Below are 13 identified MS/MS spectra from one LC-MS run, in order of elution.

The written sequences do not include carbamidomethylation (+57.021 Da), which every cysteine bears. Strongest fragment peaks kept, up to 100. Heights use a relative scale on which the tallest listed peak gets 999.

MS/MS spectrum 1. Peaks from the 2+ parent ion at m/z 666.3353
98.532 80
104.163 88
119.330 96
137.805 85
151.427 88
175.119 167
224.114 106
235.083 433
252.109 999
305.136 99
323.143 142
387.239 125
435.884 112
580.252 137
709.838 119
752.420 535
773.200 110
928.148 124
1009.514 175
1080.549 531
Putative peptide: NHAEQPVMIHR
Confidence: probable, 90%
Not ruled out: n/a
Explained peaks: 252.11 (b(2)), 752.42 (y(6)), 1080.55 (y(9)), 235.08 (b(2)-NH3), 1009.51 (y(8)), 175.12 (y(1)), 323.14 (b(3)), 580.25 (b(5)), 224.11 (a(2)), 305.14 (b(3)-H2O)

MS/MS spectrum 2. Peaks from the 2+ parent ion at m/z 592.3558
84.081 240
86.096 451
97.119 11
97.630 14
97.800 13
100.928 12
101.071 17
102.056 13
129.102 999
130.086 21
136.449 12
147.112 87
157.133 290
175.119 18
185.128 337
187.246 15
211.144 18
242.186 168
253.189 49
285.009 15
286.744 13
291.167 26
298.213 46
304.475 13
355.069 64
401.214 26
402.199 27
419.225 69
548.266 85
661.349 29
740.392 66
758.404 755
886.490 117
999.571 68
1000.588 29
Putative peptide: ALLKPIEQGSK
Confidence: secure, 99%
Not ruled out: n/a
Explained peaks: 129.10 (y(1)-H2O), 758.40 (y(7)), 86.10 (immonium L/I), 185.13 (b(2)), 157.13 (a(2)), 84.08 (immonium K-NH3), 242.19 (internal LK), 886.49 (y(8)), 147.11 (y(1)), 548.27 (y(5)), 419.23 (y(4)), 999.57 (y(9)), 740.39 (y(7)-H2O), 298.21 (b(3)), 661.35 (y(6)), 402.20 (y(4)-NH3), 291.17 (y(3)), 401.21 (y(4)-H2O), 130.09 (y(1)-NH3), 211.14 (internal PI), 101.07 (immonium Q), 102.06 (immonium E)

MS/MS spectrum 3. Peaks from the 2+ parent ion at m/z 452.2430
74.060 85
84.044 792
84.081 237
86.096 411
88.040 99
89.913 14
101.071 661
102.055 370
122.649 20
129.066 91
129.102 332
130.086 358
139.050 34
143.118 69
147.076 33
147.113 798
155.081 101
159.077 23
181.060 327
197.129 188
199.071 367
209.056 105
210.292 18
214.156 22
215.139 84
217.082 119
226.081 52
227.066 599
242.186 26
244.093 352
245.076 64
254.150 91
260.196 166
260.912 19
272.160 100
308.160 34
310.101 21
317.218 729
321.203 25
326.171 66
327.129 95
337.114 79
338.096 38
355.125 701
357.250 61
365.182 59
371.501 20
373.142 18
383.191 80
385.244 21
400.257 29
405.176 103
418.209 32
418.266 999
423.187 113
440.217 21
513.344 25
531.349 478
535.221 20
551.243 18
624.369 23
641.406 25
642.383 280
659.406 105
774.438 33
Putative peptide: EDQLTGLK
Confidence: secure, 99%
Not ruled out: n/a
Explained peaks: 418.27 (y(4)), 147.11 (y(1)), 84.04 (immonium E-H2O), 317.22 (y(3)), 355.13 (b(3)-H2O), 101.07 (immonium Q), 227.07 (b(2)-H2O), 531.35 (y(5)), 86.10 (immonium L/I), 102.06 (a(1)), 130.09 (y(1)-NH3), 244.09 (internal DQ), 129.10 (y(1)-H2O), 642.38 (y(6)-NH3), 84.08 (immonium K-NH3), 197.13 (internal LT-H2O), 260.20 (y(2)), 217.08 (a(2)), 659.41 (y(6)), 272.16 (internal LTG), 88.04 (immonium D), 254.15 (internal LTG-H2O), 74.06 (immonium T), 215.14 (internal LT), 245.08 (b(2)), 774.44 (y(7)), 400.26 (y(4)-H2O), 242.19 (y(2)-H2O), 321.20 (y(6)-H2O^2+), 513.34 (y(5)-H2O), 641.41 (y(6)-H2O), 159.08 (internal TG), 385.24 (internal LTGL), 373.14 (b(3))

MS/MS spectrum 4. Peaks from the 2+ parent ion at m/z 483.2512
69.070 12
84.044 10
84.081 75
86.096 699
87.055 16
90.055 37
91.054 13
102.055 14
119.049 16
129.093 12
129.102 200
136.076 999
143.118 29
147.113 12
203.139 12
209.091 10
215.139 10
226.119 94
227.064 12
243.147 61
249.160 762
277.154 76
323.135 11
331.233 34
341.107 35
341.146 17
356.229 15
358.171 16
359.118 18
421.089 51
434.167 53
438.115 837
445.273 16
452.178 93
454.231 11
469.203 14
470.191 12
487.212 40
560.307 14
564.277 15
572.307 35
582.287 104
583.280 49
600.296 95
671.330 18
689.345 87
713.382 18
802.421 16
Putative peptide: YIEDNKLA
Confidence: secure, 99%
Not ruled out: n/a
Explained peaks: 136.08 (immonium Y), 249.16 (a(2)), 86.10 (immonium L/I), 689.35 (y(6)), 277.15 (b(2)), 84.08 (immonium K-NH3), 243.15 (internal NK), 487.21 (internal EDNK), 90.06 (y(1)), 341.11 (internal EDN-H2O), 331.23 (y(3)), 671.33 (y(6)-H2O), 359.12 (internal EDN), 445.27 (y(4)), 87.06 (immonium N), 358.17 (internal DNK), 802.42 (y(7)), 356.23 (internal NKL), 560.31 (y(5)), 102.06 (immonium E), 203.14 (y(2)), 84.04 (immonium E-H2O)

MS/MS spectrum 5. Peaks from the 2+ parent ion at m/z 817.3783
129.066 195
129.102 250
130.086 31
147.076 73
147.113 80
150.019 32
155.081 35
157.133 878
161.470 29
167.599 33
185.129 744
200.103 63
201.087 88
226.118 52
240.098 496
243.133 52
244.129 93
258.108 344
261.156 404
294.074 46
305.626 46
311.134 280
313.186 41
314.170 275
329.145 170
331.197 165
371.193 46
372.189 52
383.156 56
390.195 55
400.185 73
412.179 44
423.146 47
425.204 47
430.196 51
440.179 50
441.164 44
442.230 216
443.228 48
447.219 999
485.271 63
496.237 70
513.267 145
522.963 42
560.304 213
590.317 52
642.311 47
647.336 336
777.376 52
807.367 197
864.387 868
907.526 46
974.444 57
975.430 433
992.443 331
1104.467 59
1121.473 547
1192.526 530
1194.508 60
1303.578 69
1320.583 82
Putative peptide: ALEQAEQGCSIGENK
Confidence: secure, 99%
Not ruled out: n/a
Explained peaks: 447.22 (y(4)), 157.13 (a(2)), 864.39 (y(8)), 185.13 (b(2)), 1192.53 (y(11)), 240.10 (internal EQ-H2O), 261.16 (y(2)), 258.11 (internal EQ), 647.34 (y(6)), 992.44 (y(9)), 311.13 (internal EQA-H2O), 314.17 (b(3)), 129.10 (y(1)-H2O), 442.23 (b(4)), 560.30 (y(5)), 807.37 (y(7)), 329.15 (internal EQA), 513.27 (b(5)), 244.13 (y(2)-NH3), 201.09 (internal AE), 1320.58 (y(12)), 147.11 (y(1)), 496.24 (b(5)-NH3), 485.27 (a(5)), 200.10 (internal QA), 1104.47 (y(10)-NH3), 974.44 (y(9)-H2O), 390.20 (y(3)), 243.13 (internal LE), 372.19 (y(3)-H2O), 430.20 (y(4)-NH3), 425.20 (b(4)-NH3), 642.31 (b(6)), 371.19 (internal LEQ), 130.09 (y(1)-NH3)

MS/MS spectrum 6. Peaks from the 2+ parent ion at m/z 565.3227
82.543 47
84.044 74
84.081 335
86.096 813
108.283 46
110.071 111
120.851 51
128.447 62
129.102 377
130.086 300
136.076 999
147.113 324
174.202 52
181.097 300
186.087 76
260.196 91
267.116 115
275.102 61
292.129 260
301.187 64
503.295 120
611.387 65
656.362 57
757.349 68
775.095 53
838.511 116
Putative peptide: YQVQHTILK
Confidence: secure, 99%
Not ruled out: n/a
Explained peaks: 136.08 (immonium Y), 86.10 (immonium L/I), 129.10 (y(1)-H2O), 84.08 (immonium K-NH3), 147.11 (y(1)), 130.09 (y(1)-NH3), 292.13 (b(2)), 838.51 (y(7)), 110.07 (immonium H), 260.20 (y(2)), 84.04 (immonium Q-NH3), 757.35 (b(6)), 611.39 (y(5)), 275.10 (b(2)-NH3)

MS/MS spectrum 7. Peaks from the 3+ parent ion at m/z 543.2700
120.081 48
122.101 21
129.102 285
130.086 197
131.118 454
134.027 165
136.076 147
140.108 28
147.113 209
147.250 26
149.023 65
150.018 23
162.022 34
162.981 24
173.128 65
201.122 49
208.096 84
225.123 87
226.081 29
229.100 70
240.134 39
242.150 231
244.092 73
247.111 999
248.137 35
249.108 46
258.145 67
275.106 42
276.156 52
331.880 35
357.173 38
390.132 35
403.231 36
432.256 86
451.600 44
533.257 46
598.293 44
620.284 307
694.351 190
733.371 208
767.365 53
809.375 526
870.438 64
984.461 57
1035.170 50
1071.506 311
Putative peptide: LQDSISNHLSEQEK
Confidence: secure, 99%
Not ruled out: n/a
Explained peaks: 1071.51 (y(9)), 620.28 (y(5)), 129.10 (y(1)-H2O), 242.15 (b(2)), 147.11 (y(1)), 733.37 (y(6)), 130.09 (y(1)-NH3), 225.12 (b(2)-NH3), 258.15 (y(2)-H2O), 870.44 (y(7)), 984.46 (y(8)), 276.16 (y(2)), 533.26 (y(4)), 357.17 (b(3))

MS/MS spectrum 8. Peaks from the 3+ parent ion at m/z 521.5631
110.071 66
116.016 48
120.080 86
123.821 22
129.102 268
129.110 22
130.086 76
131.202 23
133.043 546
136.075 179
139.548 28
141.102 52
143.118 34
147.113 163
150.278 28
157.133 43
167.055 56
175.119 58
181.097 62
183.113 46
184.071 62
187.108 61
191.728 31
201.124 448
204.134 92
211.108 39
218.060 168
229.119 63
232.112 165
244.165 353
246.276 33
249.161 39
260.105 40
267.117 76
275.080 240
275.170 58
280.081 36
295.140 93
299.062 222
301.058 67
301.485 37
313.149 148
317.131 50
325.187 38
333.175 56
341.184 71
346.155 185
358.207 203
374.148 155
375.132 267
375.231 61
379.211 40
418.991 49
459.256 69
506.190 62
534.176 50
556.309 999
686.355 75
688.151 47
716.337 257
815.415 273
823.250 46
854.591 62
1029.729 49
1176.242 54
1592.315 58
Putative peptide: GCGVCVDVCPTNPK
Confidence: secure, 99%
Not ruled out: n/a
Explained peaks: 556.31 (y(5)), 133.04 (immonium C(cam)), 244.17 (y(2)), 815.42 (y(7)), 129.10 (y(1)-H2O), 375.13 (internal CVD), 716.34 (y(6)), 275.08 (b(3)), 358.21 (y(3)), 346.16 (a(4)), 218.06 (b(2)), 147.11 (y(1)), 374.15 (b(4)), 313.15 (internal PTN), 295.14 (internal PTN-H2O), 130.09 (y(1)-NH3), 341.18 (y(3)-NH3), 459.26 (y(4)), 534.18 (b(5))

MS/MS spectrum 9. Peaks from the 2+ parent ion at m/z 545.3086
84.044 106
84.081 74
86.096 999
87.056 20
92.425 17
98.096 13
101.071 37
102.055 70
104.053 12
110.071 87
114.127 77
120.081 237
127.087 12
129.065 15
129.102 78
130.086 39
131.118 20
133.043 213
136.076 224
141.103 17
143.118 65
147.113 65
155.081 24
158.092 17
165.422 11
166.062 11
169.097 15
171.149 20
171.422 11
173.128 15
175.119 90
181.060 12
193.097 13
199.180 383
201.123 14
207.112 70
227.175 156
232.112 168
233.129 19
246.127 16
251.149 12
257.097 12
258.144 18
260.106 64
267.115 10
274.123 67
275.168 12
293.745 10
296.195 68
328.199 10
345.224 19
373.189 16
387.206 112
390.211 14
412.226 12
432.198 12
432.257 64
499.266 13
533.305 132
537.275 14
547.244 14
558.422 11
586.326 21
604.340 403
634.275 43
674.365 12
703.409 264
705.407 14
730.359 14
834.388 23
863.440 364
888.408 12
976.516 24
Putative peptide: ILCVATSAVR
Confidence: secure, 99%
Not ruled out: n/a
Explained peaks: 86.10 (immonium L/I), 604.34 (y(6)), 199.18 (a(2)), 863.44 (y(8)), 703.41 (y(7)), 133.04 (immonium C(cam)), 232.11 (internal CV-CO), 227.18 (b(2)), 533.31 (y(5)), 387.21 (b(3)), 175.12 (y(1)), 274.12 (internal LC), 432.26 (y(4)), 260.11 (internal CV), 976.52 (y(9)), 586.33 (y(6)-H2O), 345.22 (y(3)), 258.14 (internal SAV), 158.09 (y(1)-NH3), 373.19 (internal LCV), 246.13 (internal LC-CO), 328.20 (y(3)-NH3)

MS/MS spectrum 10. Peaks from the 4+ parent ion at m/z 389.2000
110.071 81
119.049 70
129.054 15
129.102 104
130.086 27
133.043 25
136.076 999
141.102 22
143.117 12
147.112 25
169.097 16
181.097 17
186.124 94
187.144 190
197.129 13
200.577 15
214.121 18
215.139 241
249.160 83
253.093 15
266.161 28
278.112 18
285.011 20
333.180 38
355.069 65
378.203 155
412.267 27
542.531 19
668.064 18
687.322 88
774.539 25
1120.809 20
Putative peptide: TLYIYNVCDHKK
Confidence: probable, 90%
Not ruled out: n/a
Explained peaks: 136.08 (immonium Y), 215.14 (b(2)), 187.14 (a(2)), 378.20 (b(3)), 129.10 (y(1)-H2O), 186.12 (internal NV-CO), 687.32 (y(5)), 110.07 (immonium H), 266.16 (internal HK), 412.27 (y(3)), 130.09 (y(1)-NH3), 147.11 (y(1)), 133.04 (immonium C(cam)), 214.12 (internal NV), 278.11 (internal YN), 253.09 (internal DH), 197.13 (b(2)-H2O)

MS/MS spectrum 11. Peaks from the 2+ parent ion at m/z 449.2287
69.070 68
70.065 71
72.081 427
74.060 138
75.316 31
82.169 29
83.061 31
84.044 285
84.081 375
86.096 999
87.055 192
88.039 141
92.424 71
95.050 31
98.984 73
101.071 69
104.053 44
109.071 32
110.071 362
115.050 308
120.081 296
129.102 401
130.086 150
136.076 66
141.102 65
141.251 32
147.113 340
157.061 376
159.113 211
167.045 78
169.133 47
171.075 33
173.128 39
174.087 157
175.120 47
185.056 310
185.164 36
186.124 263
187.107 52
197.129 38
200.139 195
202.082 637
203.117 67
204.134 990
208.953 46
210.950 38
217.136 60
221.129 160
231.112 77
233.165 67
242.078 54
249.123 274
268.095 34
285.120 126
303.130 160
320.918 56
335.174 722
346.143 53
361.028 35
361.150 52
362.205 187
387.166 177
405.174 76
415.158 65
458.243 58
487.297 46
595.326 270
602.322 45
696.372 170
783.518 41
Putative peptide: SNTFLMGK
Confidence: secure, 99%
Not ruled out: n/a
Explained peaks: 86.10 (immonium L/I), 204.13 (y(2)), 335.17 (y(3)), 202.08 (b(2)), 129.10 (y(1)-H2O), 84.08 (immonium K-NH3), 147.11 (y(1)), 185.06 (b(2)-NH3), 120.08 (immonium F), 249.12 (internal TF), 595.33 (y(5)), 186.12 (y(2)-H2O), 87.06 (immonium N), 362.21 (internal TFL), 696.37 (y(6)), 221.13 (internal TF-CO), 303.13 (b(3)), 174.09 (a(2)), 130.09 (y(1)-NH3), 74.06 (immonium T), 285.12 (b(3)-H2O), 231.11 (internal TF-H2O), 187.11 (y(2)-NH3), 104.05 (immonium M)

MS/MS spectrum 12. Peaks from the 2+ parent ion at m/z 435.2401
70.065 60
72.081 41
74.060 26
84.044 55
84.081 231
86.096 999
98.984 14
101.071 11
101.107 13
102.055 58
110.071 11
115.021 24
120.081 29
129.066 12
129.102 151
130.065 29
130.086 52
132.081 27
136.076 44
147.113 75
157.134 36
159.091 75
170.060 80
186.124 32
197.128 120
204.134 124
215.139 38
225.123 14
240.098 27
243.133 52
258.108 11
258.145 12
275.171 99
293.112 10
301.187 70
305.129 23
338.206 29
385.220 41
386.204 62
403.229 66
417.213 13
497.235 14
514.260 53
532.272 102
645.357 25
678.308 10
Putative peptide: [-17.0265]-QLLEQAGK
Confidence: secure, 99%
Not ruled out: n/a
Explained peaks: 86.10 (immonium L/I), 84.08 (immonium K-NH3), 129.10 (y(1)-H2O), 204.13 (y(2)), 197.13 (a(2)), 532.27 (y(5)), 275.17 (y(3)), 147.11 (y(1)), 403.23 (y(4)), 386.20 (y(4)-NH3), 102.06 (immonium E), 84.04 (a(1)), 514.26 (y(5)-H2O), 243.13 (internal LE), 130.09 (y(1)-NH3), 385.22 (y(4)-H2O), 215.14 (internal LE-CO), 186.12 (y(2)-H2O), 338.21 (b(3)), 240.10 (internal EQ-H2O), 645.36 (y(6)), 225.12 (b(2)), 101.11 (immonium K), 129.07 (internal AG), 258.15 (y(3)-NH3), 101.07 (immonium Q), 258.11 (internal EQ)

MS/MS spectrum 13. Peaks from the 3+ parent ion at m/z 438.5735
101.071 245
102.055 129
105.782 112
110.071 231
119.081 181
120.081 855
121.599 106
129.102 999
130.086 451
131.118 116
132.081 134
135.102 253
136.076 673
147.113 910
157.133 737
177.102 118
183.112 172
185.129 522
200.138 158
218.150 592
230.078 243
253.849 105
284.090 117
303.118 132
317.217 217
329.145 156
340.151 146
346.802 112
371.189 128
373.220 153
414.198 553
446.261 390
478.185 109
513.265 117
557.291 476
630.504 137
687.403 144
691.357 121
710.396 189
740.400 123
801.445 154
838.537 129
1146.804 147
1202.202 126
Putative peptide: LANDVNLQEVAK
Confidence: secure, 99%
Not ruled out: n/a
Explained peaks: 129.10 (y(1)-H2O), 147.11 (y(1)), 157.13 (a(2)), 218.15 (y(2)), 414.20 (b(4)), 185.13 (b(2)), 557.29 (y(5)-NH3), 130.09 (y(1)-NH3), 446.26 (y(4)), 101.07 (immonium Q), 230.08 (internal ND), 317.22 (y(3)), 200.14 (y(2)-H2O), 329.15 (internal NDV), 801.45 (y(7)), 687.40 (y(6)), 102.06 (immonium E), 371.19 (internal LQE), 740.40 (b(7)), 513.27 (b(5))

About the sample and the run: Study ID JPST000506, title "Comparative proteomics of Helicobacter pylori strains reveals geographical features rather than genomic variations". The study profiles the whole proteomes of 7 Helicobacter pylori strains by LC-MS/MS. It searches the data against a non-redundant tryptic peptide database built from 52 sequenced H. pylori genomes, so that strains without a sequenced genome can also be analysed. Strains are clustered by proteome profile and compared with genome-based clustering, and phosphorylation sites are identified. Conditions of this sample: organism: Helicobacter pylori. Digestion enzyme: trypsin.